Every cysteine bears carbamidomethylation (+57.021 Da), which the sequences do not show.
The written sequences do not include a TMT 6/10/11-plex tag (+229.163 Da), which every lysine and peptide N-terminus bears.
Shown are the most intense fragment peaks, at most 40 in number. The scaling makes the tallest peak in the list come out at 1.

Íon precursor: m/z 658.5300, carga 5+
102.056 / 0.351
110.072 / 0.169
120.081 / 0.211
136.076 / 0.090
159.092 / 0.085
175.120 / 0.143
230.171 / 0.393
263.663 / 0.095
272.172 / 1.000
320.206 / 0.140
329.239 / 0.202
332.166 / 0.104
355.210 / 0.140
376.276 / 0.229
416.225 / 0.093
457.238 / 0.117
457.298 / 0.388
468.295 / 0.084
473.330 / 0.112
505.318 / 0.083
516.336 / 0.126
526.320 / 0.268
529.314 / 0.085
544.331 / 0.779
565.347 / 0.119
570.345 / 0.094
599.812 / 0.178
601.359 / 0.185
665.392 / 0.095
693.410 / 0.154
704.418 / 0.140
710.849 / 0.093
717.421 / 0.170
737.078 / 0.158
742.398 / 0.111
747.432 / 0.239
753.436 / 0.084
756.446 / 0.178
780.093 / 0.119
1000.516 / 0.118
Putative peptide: VQSLEGEKLS[Phospho]PKS[Phospho]DIS[Phospho]PLT[Phospho]PR
Certainty: fairly high
Formula: C123[13C]12H233N30[15N]3O52P4
Monoisotopic mass: 3287.5866 Da
Matched intensity: 57%
Cleavages seen: 7 of 20
Taxon: Mus musculus
Measured neutral mass: 3287.614 Da
What each peak is: [(102.056, "imm E"), (175.120, "y1"), (230.171, "intact tag"), (272.172, "y2"), (329.239, "b1"), (332.166, "y5++"), (355.210, "y3-H3PO4"), (457.298, "b2"), (468.295, "y4-H3PO4"), (516.336, "a3"), (526.320, "b3-H2O"), (544.331, "b3"), (565.347, "y5-H3PO4"), (665.392, "b8++"), (756.446, "b10-H3PO4++")]

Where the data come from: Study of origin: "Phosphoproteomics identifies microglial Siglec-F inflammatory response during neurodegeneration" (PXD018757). The sample derives from Mus musculus. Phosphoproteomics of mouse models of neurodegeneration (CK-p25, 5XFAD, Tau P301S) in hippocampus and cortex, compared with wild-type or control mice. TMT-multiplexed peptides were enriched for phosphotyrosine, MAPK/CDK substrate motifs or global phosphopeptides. The sample: method: TMT labelled, phosphopeptide enrichment, LC-MS/MS. Enzymatic digestion was performed using trypsin. Fragmented by HCD.